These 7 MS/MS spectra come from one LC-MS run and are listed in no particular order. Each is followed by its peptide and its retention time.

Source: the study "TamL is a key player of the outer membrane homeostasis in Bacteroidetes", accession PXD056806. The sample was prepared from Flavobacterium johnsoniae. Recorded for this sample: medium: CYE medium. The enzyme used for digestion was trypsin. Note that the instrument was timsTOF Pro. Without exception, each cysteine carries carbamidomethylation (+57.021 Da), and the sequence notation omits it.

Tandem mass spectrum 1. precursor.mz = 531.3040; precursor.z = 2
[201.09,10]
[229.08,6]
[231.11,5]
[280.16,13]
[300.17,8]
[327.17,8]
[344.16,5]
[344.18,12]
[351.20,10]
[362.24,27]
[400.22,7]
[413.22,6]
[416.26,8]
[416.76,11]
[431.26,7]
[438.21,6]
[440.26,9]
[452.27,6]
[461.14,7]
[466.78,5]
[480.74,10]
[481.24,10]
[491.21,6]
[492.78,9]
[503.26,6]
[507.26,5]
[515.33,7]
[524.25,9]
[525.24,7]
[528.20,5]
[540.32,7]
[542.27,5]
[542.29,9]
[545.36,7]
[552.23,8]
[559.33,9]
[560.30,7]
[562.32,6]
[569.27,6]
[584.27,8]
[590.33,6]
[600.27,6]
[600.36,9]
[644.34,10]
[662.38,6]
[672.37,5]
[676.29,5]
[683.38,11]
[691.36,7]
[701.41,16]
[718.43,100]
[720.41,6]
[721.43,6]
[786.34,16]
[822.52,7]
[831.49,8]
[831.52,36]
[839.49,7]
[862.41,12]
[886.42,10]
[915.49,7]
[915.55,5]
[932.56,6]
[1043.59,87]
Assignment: ETLWGISKK
Reliability: fairly high, 95%
Matched peaks: {"344.18": "b3", "351.20": "y6-NH3++", "362.24": "y3", "416.26": "y7++", "466.78": "y8++", "569.27": "b5-H2O", "718.43": "y6", "831.52": "y7", "915.49": "b8", "932.56": "y8"}
Recorded at 36.7 min

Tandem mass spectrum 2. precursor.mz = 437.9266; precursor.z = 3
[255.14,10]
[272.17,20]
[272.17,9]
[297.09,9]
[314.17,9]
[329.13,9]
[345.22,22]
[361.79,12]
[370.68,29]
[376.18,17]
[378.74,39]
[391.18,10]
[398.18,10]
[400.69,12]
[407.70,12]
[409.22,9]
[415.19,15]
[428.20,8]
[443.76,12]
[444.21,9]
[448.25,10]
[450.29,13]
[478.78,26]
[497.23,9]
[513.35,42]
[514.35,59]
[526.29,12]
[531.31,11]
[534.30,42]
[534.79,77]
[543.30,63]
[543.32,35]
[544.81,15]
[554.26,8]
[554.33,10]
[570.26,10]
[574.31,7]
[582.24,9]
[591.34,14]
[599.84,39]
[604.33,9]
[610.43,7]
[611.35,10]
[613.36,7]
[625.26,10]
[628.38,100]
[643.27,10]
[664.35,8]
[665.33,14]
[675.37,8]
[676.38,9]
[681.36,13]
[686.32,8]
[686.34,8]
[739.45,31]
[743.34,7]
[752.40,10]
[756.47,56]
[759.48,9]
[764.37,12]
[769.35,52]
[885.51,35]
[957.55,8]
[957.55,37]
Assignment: LIEAEKDKLPR
Reliability: high, 99%
Matched peaks: {"255.14": "y2-NH3", "272.17": "y2", "378.74": "y6++", "444.21": "internal AEKD", "478.78": "y8++", "513.35": "y4", "534.30": "y9-H2O++", "534.79": "y9-NH3++", "543.30": "y9++", "591.34": "y10-NH3++", "599.84": "y10++", "611.35": "y5-NH3", "628.38": "y5", "739.45": "y6-NH3", "756.47": "y6", "885.51": "y7"}
Recorded at 21.3 min

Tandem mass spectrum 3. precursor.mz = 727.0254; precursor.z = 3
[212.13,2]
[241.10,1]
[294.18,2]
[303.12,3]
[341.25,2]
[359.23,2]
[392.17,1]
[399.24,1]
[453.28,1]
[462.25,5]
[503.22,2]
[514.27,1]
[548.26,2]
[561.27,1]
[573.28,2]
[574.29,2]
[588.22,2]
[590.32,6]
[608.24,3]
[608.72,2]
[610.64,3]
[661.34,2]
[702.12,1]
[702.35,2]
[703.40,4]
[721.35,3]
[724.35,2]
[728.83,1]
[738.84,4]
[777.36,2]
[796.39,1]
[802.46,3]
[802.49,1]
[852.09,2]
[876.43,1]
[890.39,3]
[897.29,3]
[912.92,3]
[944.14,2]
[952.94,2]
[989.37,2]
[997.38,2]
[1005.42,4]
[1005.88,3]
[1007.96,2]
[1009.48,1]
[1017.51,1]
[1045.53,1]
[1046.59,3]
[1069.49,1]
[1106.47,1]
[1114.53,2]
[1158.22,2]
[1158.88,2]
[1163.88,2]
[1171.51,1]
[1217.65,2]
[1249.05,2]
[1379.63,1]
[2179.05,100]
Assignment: RLEDFDNDEDKVIQDSLK
Reliability: high, 99%
Matched peaks: {"399.24": "b3", "462.25": "y4", "503.22": "b8++", "514.27": "b4", "573.28": "y5-NH3", "590.32": "y5", "661.34": "b5", "702.35": "y12++", "703.40": "y6", "721.35": "prec-NH3+++", "738.84": "b12++", "802.46": "y7", "890.39": "b7", "1005.42": "b8", "1007.96": "b17-H2O++", "2179.05": "prec"}
Recorded at 53.5 min

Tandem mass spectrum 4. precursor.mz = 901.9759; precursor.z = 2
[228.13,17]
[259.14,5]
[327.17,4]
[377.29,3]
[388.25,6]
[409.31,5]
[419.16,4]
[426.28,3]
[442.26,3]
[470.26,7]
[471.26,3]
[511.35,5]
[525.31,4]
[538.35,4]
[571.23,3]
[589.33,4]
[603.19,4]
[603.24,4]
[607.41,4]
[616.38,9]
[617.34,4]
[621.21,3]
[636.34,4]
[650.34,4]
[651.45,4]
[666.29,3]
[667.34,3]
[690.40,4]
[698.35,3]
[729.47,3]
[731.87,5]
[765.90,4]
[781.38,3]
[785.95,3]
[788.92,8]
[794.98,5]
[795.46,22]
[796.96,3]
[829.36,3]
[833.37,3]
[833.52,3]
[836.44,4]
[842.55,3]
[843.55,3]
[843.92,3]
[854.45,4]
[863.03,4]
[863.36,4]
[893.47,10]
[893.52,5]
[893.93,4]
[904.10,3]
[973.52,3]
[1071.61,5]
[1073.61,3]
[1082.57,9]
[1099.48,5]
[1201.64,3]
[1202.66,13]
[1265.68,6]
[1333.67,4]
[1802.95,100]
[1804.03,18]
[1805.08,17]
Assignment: VQIEMMNDILNQVKK
Reliability: high, 99%
Matched peaks: {"228.13": "b2", "470.26": "b4", "616.38": "y5", "667.34": "y11++", "729.47": "y6", "731.87": "y12++", "829.36": "b7-NH3", "842.55": "y7", "843.92": "y14-NH3++", "893.47": "prec-NH3++", "1071.61": "y9", "1202.66": "y10", "1333.67": "y11", "1802.95": "prec"}
Recorded at 73.4 min

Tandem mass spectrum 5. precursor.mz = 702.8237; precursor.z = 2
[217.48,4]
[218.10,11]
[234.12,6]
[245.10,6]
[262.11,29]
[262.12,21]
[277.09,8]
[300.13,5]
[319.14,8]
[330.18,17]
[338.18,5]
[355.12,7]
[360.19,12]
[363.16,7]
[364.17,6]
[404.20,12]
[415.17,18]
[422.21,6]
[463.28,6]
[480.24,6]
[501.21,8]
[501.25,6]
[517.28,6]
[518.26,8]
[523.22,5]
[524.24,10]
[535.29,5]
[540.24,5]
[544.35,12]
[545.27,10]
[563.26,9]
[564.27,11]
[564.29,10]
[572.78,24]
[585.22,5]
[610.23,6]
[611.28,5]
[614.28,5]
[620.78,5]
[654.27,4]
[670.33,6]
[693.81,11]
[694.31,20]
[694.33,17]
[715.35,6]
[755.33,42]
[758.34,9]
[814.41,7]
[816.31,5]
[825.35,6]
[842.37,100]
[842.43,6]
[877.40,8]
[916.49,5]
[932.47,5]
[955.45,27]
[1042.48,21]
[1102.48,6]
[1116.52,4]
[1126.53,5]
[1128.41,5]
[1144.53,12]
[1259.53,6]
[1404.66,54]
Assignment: FNTSISTNDSYR
Reliability: high, 99%
Matched peaks: {"234.12": "a2", "245.10": "b2-NH3", "262.12": "b2", "338.18": "y2", "363.16": "b3", "523.22": "y4-NH3", "540.24": "y4", "545.27": "b5-H2O", "563.26": "y10-H2O++", "620.78": "y11-NH3++", "654.27": "y5", "693.81": "prec-H2O++", "694.31": "prec-NH3++", "755.33": "y6", "825.35": "y7-NH3", "842.37": "y7", "955.45": "y8", "1042.48": "y9"}
Recorded at 33.6 min

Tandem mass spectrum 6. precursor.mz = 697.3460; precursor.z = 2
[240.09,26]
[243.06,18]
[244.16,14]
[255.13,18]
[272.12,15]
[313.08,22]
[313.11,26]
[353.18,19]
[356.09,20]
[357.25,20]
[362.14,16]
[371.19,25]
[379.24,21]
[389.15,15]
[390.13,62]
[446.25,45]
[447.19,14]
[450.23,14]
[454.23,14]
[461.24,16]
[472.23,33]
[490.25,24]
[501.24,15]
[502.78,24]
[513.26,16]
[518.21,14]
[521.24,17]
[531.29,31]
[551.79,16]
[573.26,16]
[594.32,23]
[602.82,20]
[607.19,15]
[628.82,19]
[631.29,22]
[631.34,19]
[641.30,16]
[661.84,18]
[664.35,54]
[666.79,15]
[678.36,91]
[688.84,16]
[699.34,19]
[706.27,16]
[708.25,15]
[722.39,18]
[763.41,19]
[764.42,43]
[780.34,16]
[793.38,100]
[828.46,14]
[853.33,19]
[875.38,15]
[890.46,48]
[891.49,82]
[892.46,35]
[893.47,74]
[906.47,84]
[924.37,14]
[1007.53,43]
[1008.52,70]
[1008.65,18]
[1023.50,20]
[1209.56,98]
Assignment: AIADMEVCFIPK
Reliability: high, 99%
Matched peaks: {"353.18": "b4-H2O", "357.25": "y3", "371.19": "b4", "631.29": "b6", "661.84": "y11++", "664.35": "y5", "688.84": "prec-NH3++", "763.41": "y6", "892.46": "y7", "1023.50": "y8", "1209.56": "y10"}
Recorded at 72.5 min

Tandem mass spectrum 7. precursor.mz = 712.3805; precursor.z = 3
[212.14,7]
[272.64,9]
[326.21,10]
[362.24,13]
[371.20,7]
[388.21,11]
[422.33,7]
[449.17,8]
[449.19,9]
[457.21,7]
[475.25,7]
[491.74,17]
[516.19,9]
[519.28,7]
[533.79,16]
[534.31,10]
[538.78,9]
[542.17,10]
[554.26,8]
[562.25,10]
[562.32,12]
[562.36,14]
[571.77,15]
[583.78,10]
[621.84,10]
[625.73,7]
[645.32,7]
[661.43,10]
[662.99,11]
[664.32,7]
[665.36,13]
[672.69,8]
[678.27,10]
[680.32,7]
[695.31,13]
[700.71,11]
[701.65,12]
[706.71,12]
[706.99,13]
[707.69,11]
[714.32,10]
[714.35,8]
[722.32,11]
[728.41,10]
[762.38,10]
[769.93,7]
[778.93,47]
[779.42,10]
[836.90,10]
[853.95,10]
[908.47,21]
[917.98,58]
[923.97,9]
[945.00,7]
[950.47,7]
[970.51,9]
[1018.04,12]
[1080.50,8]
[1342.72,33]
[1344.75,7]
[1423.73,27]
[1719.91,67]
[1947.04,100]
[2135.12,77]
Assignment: TSLNYTITSSKDYVSLSKK
Reliability: high, 99%
Matched peaks: {"362.24": "y3", "534.31": "y9++", "562.25": "b5-NH3", "562.36": "y5", "661.43": "y6", "680.32": "b6", "706.71": "prec-NH3+++", "728.41": "y13++", "769.93": "y14-H2O++", "778.93": "y14++", "908.47": "y16-H2O++", "1342.72": "y12", "1719.91": "y15", "1947.04": "y17", "2135.12": "prec"}
Recorded at 50.9 min